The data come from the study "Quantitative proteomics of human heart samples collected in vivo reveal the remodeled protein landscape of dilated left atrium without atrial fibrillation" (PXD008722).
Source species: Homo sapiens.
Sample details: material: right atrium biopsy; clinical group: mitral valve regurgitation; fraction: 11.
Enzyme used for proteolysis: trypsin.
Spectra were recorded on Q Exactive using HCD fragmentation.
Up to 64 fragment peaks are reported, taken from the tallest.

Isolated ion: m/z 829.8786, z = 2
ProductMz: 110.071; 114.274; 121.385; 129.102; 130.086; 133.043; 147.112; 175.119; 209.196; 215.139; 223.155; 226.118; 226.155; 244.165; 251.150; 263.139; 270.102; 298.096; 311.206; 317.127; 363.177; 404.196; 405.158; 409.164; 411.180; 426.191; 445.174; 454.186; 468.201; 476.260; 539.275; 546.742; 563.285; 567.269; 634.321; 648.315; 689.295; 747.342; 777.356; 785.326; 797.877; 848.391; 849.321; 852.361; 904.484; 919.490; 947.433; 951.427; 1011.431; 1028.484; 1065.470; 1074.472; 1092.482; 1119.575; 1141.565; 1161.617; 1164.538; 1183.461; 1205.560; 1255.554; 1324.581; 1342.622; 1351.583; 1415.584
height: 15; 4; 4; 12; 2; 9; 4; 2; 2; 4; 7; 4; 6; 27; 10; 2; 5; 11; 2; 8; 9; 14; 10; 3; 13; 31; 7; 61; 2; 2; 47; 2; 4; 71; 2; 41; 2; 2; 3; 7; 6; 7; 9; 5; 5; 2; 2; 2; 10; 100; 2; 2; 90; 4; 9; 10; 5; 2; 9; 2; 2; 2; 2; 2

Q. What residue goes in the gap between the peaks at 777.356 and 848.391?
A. The peaks are 71.035 apart, matching alanine (A) with residue mass 71.037.

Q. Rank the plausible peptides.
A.
* GVC[Carbamidomethyl]HIPM[Oxidation]AEPFC[Carbamidomethyl]PK [almost certain]

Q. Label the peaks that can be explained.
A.
ion	m/z
y(1)	147.112
y(2)	244.165
y(3)	404.196
y(5)	648.315
y(6)	777.356
y(7)	848.391
y(9)	1092.482
y(9)(2+)	546.742
y(10)	1205.560
y(11)	1342.622
b(3)	317.127
b(4)	454.186
b(5)	567.269
b(9)	1011.431
b(11)	1255.554
b(12)	1415.584
y(1)-NH3	130.086
y(2)-H2O	226.155
y(9)-CH4SO	1028.484
y(9)-H2O	1074.472
y(10)-CH4SO	1141.565
b(9)-CH4SO	947.433
b(12)-CH4SO	1351.583
a(2)	129.102
a(4)	426.191
a(5)	539.275
parent-CH4SO(2+)	797.877
int HI-CO	223.155
int HI	251.150
int C[Carbamidomethyl]H-CO	270.102
int C[Carbamidomethyl]H	298.096
int PFC[Carbamidomethyl]	405.158
int C[Carbamidomethyl]HI	411.180
int PM[Oxidation]AE	445.174
int PM[Oxidation]AEPF	689.295
Imm-H	110.071
Imm-C(cam)	133.043

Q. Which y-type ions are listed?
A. y1, y2, y3, y5, y6, y7, y9, y10 and y11.